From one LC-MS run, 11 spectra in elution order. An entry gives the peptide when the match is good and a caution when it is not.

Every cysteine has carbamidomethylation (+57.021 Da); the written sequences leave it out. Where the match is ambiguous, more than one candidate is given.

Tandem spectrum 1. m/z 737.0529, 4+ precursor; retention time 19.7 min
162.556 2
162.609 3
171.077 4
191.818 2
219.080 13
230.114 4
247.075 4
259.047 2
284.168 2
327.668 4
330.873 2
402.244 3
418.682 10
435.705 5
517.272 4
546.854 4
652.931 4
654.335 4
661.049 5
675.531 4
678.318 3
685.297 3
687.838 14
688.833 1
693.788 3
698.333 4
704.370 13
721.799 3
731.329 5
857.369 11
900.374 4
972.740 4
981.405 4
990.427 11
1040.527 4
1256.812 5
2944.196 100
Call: DMEGNSLKDSGHEESDQTDSEHDVQR
Chance of being right: 90%
Also possible: none found
Bonds covered: 7 of 25
What each peak is:
| m/z | ion |
|---|---|
| 219.080 | a2 |
| 247.075 | b2 |
| 327.668 | y5++ |
| 402.244 | y3 |
| 435.705 | y7++ |
| 517.272 | y4 |
| 654.335 | y5 |
| 857.369 | y23+++ |
| 900.374 | y24+++ |
| 990.427 | b9 |

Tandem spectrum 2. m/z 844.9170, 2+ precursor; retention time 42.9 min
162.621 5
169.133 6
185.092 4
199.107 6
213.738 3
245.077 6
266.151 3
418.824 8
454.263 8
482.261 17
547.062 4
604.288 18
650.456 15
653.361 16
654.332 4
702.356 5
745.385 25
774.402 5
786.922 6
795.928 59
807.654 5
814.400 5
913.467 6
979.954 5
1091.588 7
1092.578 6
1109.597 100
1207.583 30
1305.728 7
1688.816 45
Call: TPSPVPVVS(+79.97)PSEREK
Chance of being right: 90%
Also possible: none found
Bonds covered: 4 of 14
What each peak is:
| m/z | ion |
|---|---|
| 185.092 | internal PS |
| 199.107 | b2 |
| 454.263 | a5 |
| 482.261 | b5 |
| 604.288 | y10++ |
| 653.361 | y12-H3PO4++ |
| 702.356 | y12++ |
| 745.385 | y6 |
| 795.928 | precursor-H3PO4++ |
| 814.400 | y7-H3PO4 |
| 913.467 | y8-H3PO4 |
| 1109.597 | y10-H3PO4 |
| 1207.583 | y10 |
| 1305.728 | y12-H3PO4 |
| 1688.816 | precursor |

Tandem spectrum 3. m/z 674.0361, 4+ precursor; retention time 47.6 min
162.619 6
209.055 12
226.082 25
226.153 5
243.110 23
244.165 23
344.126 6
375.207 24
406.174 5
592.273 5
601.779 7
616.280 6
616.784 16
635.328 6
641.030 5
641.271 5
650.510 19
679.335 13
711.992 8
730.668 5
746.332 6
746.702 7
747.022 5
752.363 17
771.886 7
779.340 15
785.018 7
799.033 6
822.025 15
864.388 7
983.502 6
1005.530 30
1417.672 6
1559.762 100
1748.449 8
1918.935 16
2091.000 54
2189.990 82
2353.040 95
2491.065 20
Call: NQYGSS(+79.97)HS(+79.97)LPDVQDHHIKDMPK
Chance of being right: 30%
Also possible: NQYGS(+79.97)SHS(+79.97)LPDVQDHHIKDMPK 30%; NQYGS(+79.97)S(+79.97)HSLPDVQDHHIKDMPK 25%; anything else 15%
What each peak is, taking the likeliest candidate:
| m/z | ion |
|---|---|
| 226.082 | b2-NH3 |
| 226.153 | y2-H2O |
| 243.110 | b2 |
| 244.165 | y2 |
| 344.126 | internal DMP |
| 375.207 | y3 |
| 406.174 | b3 |
| 1005.530 | y8 |
| 1559.762 | y13 |
| 2189.990 | y19-H3PO4 |
| 2353.040 | y20-H3PO4 |

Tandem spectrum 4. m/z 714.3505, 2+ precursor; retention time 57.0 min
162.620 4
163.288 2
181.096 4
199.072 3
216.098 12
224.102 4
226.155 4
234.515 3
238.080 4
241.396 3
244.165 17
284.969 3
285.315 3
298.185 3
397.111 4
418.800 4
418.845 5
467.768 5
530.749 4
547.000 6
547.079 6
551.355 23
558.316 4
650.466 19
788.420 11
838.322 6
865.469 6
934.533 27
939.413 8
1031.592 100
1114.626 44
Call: SQT(+79.97)PPGGATPPIPK
Chance of being right: 90%
Also possible: none found
Bonds covered: 5 of 13
What each peak is:
| m/z | ion |
|---|---|
| 199.072 | b2-NH3 |
| 216.098 | b2 |
| 226.155 | y2-H2O |
| 244.165 | y2 |
| 397.111 | b3 |
| 467.768 | y10++ |
| 551.355 | y5 |
| 934.533 | y10 |
| 1031.592 | y11 |
| 1114.626 | y12-H3PO4 |

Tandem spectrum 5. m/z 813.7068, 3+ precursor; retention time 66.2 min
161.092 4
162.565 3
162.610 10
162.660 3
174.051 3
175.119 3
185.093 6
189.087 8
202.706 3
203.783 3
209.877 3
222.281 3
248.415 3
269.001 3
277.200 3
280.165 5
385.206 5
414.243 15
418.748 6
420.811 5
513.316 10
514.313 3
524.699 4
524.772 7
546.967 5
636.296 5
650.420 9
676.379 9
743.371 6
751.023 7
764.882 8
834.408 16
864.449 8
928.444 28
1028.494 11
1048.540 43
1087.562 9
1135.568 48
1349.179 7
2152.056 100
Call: STPSLSTYS(+79.97)DGKSPSSTYVAAPR
Chance of being right: 85%
Also possible: STPSLSTYSDGKS(+79.97)PSSTYVAAPR 5%
Bonds covered: 8 of 22
What each peak is, taking the likeliest candidate:
| m/z | ion |
|---|---|
| 161.092 | a2 |
| 175.119 | y1 |
| 185.093 | internal PS |
| 189.087 | b2 |
| 385.206 | internal PSLS |
| 414.243 | y4 |
| 513.316 | y5 |
| 524.772 | y10++ |
| 676.379 | y6 |
| 834.408 | y16-H3PO4++ |
| 864.449 | y8 |
| 928.444 | y18-H3PO4++ |
| 1028.494 | y20-H3PO4++ |
| 1048.540 | y10 |
| 1135.568 | y11 |

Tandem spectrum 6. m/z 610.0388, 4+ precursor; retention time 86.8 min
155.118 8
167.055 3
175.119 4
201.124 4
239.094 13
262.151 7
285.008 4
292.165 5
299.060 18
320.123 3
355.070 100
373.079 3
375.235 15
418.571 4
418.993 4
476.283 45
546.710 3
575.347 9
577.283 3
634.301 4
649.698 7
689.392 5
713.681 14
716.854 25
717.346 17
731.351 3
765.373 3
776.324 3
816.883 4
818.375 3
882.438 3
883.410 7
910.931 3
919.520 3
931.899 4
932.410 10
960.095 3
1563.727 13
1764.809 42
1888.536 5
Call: SIEGAHGFS(+79.97)PRPVDMSNVTLSR
Chance of being right: 85%
Also possible: anything else 15%
Bonds covered: 7 of 21
What each peak is:
| m/z | ion |
|---|---|
| 175.119 | y1 |
| 201.124 | b2 |
| 262.151 | y2 |
| 375.235 | y3 |
| 476.283 | y4 |
| 575.347 | y5 |
| 634.301 | b7-H2O |
| 689.392 | y6 |
| 716.854 | b14-H3PO4++ |
| 931.899 | b17++ |
| 1563.727 | b15-H3PO4 |
| 1764.809 | b17-H3PO4 |

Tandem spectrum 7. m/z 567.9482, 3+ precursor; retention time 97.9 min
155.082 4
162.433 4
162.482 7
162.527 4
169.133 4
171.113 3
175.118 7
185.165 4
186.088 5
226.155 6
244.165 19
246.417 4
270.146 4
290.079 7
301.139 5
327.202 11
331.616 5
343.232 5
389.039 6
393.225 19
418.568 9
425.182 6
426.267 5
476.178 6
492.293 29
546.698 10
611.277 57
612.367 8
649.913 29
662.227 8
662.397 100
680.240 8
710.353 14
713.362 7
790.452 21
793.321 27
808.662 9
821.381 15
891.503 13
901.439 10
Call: RAS(+79.97)DTSLTQGLVAFR
Chance of being right: 50%
Also possible: RASDT(+79.97)SLTQGLVAFR 30%; RASDTS(+79.97)LTQGLVAFR 10%
What each peak is, taking the likeliest candidate:
| m/z | ion |
|---|---|
| 171.113 | internal GL |
| 175.118 | y1 |
| 186.088 | internal QG |
| 393.225 | y3 |
| 492.293 | y4 |
| 662.397 | y6 |
| 680.240 | b6-H2O |
| 713.362 | b7-H3PO4 |
| 790.452 | y7 |
| 793.321 | b7-H2O |
| 891.503 | y8 |

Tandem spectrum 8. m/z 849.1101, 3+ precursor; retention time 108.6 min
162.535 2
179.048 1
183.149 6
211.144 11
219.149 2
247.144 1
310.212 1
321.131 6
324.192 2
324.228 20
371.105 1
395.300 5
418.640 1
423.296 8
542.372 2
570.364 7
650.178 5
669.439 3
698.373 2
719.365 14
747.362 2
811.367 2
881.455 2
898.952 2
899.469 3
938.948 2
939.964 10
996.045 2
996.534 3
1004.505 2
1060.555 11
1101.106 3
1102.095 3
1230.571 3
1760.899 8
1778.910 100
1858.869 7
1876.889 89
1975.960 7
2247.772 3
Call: FVPLLVPAGSAPTVRPGS(+79.97)PSTSTAR
Chance of being right: 80%
Also possible: FVPLLVPAGSAPT(+79.97)VRPGSPSTSTAR 5%
What each peak is, taking the likeliest candidate:
| m/z | ion |
|---|---|
| 183.149 | internal PL-CO |
| 211.144 | internal PL |
| 219.149 | a2 |
| 247.144 | b2 |
| 310.212 | internal VPL |
| 324.228 | internal PLL |
| 423.296 | internal VPLL |
| 542.372 | a5 |
| 570.364 | b5 |
| 669.439 | b6 |
| 698.373 | y14-H3PO4++ |
| 719.365 | y7 |
| 747.362 | y14++ |
| 938.948 | y19++ |
| 996.045 | y21-H3PO4++ |
| 1101.106 | y23-H3PO4++ |
| 1778.910 | y19-H3PO4 |
| 1858.869 | y19-H2O |
| 1876.889 | y19 |
| 1975.960 | y20 |

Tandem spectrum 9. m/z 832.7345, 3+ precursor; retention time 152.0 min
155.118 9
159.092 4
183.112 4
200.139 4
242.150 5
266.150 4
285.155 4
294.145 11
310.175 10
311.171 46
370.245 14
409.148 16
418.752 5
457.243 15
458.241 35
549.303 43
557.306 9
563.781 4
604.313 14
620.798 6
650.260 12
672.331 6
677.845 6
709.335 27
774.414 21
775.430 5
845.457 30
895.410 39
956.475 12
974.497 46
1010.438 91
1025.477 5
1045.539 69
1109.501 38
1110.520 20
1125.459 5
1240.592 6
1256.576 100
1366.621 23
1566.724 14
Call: GLGGIKPS(+79.97)MSDTNLAEAGLFFYK
Chance of being right: 45%
Also possible: GLGGIKPSMS(+79.97)DTNLAEAGLFFYK 35%; GLGGIKPSMSDT(+79.97)NLAEAGLFFYK 10%
What each peak is, taking the likeliest candidate:
| m/z | ion |
|---|---|
| 200.139 | a3 |
| 242.150 | internal AGL |
| 285.155 | b4 |
| 294.145 | y4-NH3++ |
| 310.175 | y2 |
| 457.243 | y3 |
| 563.781 | b12-H3PO4++ |
| 604.313 | y4 |
| 620.798 | b13-H3PO4++ |
| 774.414 | y6 |
| 845.457 | y7 |
| 956.475 | y8-H2O |
| 974.497 | y8 |
| 1045.539 | y9 |
| 1240.592 | b13-H3PO4 |

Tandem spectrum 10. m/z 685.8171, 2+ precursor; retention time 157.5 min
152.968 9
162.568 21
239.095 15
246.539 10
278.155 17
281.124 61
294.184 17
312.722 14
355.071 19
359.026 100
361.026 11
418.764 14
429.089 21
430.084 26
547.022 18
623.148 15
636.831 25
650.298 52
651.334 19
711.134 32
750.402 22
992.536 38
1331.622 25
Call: S(+79.97)PNELVEDLFK
Chance of being right: 90%
Also possible: none found
Bonds covered: 4 of 10
What each peak is:
| m/z | ion |
|---|---|
| 281.124 | b3-H3PO4 |
| 294.184 | y2 |
| 636.831 | precursor-H3PO4++ |
| 651.334 | y5 |
| 750.402 | y6 |
| 992.536 | y8 |

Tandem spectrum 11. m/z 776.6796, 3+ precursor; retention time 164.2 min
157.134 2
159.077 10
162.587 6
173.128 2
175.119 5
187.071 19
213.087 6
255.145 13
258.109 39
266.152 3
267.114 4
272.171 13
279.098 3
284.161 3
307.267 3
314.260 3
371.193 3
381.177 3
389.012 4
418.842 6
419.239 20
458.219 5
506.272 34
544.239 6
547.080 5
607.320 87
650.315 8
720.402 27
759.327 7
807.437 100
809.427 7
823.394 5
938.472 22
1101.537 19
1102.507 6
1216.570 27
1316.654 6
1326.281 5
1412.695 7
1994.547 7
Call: DPALSGAHS(+79.97)PVDYMSITSFPR
Chance of being right: 55%
Also possible: DPALS(+79.97)GAHSPVDYMSITSFPR 35%
What each peak is, taking the likeliest candidate:
| m/z | ion |
|---|---|
| 175.119 | y1 |
| 213.087 | b2 |
| 255.145 | y2-NH3 |
| 272.171 | y2 |
| 279.098 | internal DY |
| 419.239 | y3 |
| 458.219 | b10-H3PO4++ |
| 506.272 | y4 |
| 607.320 | y5 |
| 720.402 | y6 |
| 807.437 | y7 |
| 938.472 | y8 |
| 1101.537 | y9 |
| 1216.570 | y10 |
| 1412.695 | y12 |

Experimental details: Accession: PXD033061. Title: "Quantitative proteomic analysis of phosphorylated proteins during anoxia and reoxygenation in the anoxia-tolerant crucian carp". Sampled organism(s): Carassius carassius. The study asks how protein phosphorylation in the brain and liver of the anoxia-tolerant crucian carp changes during anoxia and reoxygenation. Fish were kept 5 days in normoxia, 5 days in anoxia, or 5 days in anoxia followed by 1 day of reoxygenation, and phosphopeptides were quantified label-free. This deposit holds only brain runs. Sample details: material: brain; extract: phosphopeptides (TiO2 enrichment). enzyme=trypsin. Measurements were performed with Q Exactive as the instrument.